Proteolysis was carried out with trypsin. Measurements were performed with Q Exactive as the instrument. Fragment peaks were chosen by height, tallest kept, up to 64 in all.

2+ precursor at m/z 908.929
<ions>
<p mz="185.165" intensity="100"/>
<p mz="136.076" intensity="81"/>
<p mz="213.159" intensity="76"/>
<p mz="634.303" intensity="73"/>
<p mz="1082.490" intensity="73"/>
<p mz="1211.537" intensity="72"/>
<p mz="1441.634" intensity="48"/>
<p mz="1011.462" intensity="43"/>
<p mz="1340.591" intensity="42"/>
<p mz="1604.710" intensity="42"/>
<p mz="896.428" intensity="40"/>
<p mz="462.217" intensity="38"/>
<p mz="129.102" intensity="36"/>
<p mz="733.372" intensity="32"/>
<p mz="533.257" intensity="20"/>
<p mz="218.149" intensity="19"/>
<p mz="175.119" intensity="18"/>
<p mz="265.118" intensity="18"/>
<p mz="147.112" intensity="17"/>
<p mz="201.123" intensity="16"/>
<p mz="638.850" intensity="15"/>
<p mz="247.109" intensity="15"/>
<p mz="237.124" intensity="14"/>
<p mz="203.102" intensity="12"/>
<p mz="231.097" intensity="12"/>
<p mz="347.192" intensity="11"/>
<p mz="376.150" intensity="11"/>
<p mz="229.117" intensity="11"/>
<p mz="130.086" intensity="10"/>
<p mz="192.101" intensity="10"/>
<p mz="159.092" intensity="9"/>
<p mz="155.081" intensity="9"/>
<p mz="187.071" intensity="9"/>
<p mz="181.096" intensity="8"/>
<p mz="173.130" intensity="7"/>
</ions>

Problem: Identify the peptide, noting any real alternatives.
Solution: LVYTEEADYVTADEAK
ID confidence: 99%
Close rivals: none

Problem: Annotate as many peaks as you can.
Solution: y1-H2O = 129.102 | y1-NH3 = 130.086 | Imm-Y = 136.076 | y1 = 147.112 | a2 = 185.165 | int(AD) = 187.071 | y2-NH3 = 201.123 | int(TE-CO) = 203.102 | b2 = 213.159 | y2 = 218.149 | int(TE) = 231.097 | int(YT-CO) = 237.124 | int(YT-H2O) = 247.109 | int(YT) = 265.118 | y3 = 347.192 | y4 = 462.217 | y5 = 533.257 | y6 = 634.303 | y7 = 733.372 | y8 = 896.428 | y9 = 1011.462 | y10 = 1082.490 | y11 = 1211.537 | y12 = 1340.591 | y13 = 1441.634 | y14 = 1604.710

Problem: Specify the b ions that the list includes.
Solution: b2.

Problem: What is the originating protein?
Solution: Sulphate adenylyltransferase catalytic domain-containing protein (PANT1444_LOCUS11597, A0A7S0EPR6), residues 136 to 151.

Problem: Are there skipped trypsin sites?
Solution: No missed cleavages.

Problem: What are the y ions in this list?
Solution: y1, y2, y3, y4, y5, y6, y7, y8, y9, y10, y11, y12, y13 and y14.